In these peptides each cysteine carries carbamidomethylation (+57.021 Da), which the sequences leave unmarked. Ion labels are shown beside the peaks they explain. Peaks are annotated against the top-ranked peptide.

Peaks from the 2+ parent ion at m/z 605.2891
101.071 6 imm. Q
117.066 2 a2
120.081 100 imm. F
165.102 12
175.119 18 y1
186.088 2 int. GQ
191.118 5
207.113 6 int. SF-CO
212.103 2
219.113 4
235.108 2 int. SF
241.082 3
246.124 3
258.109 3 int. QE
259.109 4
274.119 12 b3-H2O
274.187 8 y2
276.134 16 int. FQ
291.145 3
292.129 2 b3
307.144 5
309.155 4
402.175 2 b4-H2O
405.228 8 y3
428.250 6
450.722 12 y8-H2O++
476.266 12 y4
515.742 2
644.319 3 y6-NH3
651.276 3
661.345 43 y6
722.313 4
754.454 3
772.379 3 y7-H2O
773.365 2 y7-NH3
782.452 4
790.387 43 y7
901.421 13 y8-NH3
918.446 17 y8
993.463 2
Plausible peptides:
1. GSFQEGQAMVR [99%]
Formula: C50H80N16O17S
Calculated monoisotopic mass: 1208.5608 Da
Precursor error: +2.3 ppm
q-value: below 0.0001
Taxon: Chlamydomonas reinhardtii
Residues the ladder does not order: G1-F3, G6-Q7

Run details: Source species: Chlamydomonas reinhardtii. Experimental condition: strain: 21gr (CC-1690, mt+); genotype: wild type; material: cilia. Enzyme: trypsin. Acquired on Q Exactive HF with HCD.